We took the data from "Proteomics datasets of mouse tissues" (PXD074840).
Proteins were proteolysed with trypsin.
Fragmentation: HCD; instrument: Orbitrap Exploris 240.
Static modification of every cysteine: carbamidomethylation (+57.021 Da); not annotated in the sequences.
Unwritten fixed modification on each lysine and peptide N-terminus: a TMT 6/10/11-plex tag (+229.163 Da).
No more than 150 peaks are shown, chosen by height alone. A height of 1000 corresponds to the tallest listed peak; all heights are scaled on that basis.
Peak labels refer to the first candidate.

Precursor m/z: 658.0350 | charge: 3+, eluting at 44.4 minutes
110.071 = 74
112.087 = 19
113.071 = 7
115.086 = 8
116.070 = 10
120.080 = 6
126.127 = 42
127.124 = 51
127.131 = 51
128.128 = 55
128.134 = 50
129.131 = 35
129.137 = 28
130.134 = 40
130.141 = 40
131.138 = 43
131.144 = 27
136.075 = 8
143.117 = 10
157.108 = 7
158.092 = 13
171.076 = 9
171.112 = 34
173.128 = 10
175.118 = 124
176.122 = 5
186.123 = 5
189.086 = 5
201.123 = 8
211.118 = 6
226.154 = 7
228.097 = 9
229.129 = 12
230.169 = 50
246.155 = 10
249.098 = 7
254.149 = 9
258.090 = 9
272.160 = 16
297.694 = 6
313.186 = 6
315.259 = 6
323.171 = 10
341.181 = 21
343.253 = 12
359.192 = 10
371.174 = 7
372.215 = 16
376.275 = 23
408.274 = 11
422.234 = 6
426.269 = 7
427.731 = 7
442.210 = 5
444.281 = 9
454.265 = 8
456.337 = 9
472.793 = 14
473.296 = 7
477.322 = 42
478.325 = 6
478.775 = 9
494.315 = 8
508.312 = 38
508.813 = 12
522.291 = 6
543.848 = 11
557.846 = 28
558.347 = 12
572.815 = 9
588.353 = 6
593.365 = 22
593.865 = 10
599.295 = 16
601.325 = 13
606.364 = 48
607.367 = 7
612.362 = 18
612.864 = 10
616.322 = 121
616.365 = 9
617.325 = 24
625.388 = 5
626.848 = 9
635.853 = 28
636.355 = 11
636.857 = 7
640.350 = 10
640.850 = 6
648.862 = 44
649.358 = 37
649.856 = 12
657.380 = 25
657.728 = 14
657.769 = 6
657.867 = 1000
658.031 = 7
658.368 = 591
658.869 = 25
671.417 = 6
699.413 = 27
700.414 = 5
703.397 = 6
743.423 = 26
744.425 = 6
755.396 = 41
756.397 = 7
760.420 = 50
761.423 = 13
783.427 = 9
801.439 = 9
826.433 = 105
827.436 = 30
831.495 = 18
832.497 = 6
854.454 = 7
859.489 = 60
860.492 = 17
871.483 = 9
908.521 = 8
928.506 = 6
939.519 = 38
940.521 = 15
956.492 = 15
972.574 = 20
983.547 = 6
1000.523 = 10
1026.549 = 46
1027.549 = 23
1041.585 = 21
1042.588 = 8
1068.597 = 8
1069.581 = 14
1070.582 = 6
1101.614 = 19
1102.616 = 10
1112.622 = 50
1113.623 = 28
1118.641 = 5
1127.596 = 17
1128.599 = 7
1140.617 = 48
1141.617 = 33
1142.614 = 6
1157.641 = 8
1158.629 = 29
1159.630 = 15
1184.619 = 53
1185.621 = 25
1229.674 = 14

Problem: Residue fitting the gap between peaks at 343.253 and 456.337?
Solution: Observed 113.084, residue mass 113.084, matched to leucine or isoleucine (L/I).

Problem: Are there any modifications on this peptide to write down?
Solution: No.

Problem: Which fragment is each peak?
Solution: 110.071 [immonium H]; 126.127 [reporter ion]; 127.124 [reporter ion]; 127.131 [reporter ion]; 128.128 [reporter ion]; 128.134 [reporter ion]; 129.131 [reporter ion]; 129.137 [reporter ion]; 130.134 [reporter ion]; 130.141 [reporter ion]; 131.138 [reporter ion]; 131.144 [reporter ion]; 230.169 [cleaved tag]; 315.259 [a(1)]; 343.253 [b(1)]; 372.215 [y(4)++]; 376.275 [y(1)]; 427.731 [y(5)-NH3++]; 456.337 [b(2)]; 477.322 [y(2)]; 478.325 [y(2) isotope]; 588.353 [y(3)-H2O]; 606.364 [y(3)]; 607.367 [y(3) isotope]; 616.365 [b(3)]; 658.031 [p+++]; 703.397 [b(4)]; 743.423 [y(4)]; 744.425 [y(4) isotope]; 760.420 [b(5)]; 761.423 [b(5) isotope]; 831.495 [a(6)]; 832.497 [a(6) isotope]; 854.454 [y(5)-NH3]; 859.489 [b(6)]; 860.492 [b(6) isotope]; 871.483 [y(5)]; 972.574 [b(7)]; 1000.523 [y(6)]; 1101.614 [b(8)]; 1102.616 [b(8) isotope]; 1229.674 [b(9)]

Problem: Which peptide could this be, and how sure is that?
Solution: LLCSGVIEQHETK
Reliability: very strong